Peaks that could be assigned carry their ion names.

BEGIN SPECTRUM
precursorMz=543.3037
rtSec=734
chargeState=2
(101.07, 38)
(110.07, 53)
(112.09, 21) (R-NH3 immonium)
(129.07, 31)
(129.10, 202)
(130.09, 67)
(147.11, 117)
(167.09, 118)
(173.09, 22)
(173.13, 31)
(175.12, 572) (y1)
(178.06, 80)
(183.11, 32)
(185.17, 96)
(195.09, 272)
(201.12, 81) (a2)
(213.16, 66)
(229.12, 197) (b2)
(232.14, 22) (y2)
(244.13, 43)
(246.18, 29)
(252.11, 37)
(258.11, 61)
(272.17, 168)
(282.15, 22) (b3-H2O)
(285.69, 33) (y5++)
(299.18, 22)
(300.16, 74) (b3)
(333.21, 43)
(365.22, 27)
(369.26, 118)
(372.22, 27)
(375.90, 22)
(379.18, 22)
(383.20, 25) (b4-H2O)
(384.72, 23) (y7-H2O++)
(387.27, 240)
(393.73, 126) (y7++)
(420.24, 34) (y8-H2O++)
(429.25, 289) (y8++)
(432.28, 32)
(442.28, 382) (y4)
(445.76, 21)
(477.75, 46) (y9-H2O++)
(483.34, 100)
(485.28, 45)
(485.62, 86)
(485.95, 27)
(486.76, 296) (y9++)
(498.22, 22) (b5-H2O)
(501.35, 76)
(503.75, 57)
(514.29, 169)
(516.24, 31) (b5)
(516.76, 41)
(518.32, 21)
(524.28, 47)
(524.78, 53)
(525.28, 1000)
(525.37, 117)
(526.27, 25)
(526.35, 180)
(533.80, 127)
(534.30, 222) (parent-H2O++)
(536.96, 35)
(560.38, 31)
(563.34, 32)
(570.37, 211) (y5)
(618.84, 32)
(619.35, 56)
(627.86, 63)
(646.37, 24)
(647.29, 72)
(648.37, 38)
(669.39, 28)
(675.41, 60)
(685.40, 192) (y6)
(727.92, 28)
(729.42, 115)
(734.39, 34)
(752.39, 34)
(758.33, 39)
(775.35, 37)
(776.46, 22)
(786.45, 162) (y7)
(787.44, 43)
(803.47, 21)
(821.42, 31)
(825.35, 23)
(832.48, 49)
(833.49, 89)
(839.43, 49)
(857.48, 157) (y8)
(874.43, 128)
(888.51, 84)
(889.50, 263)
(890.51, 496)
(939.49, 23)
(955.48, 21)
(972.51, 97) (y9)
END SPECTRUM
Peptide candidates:
#1 LDATDKPLGR (prob. 0.99)
Modifications: none | Theoretical neutral mass: 1084.5877 Da | Error: +4.8 ppm | Intensity explained: 34% | Backbone bonds with an ion: 8 of 9 | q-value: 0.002 | Observed mass: 1084.593 Da

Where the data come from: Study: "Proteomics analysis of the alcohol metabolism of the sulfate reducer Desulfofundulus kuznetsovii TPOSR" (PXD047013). In terms of species, the sample is from Desulfofundulus sp. TPOSR. The sample: strain: TPOSR (DSM 110707); genome: GCF_011393055.1; material: cells; treatment: lactate (20 mM) as electron donor; time: mid-exponential phase. Proteins were digested with trypsin. Fragmentation by HCD; spectra measured on Orbitrap Exploris 480.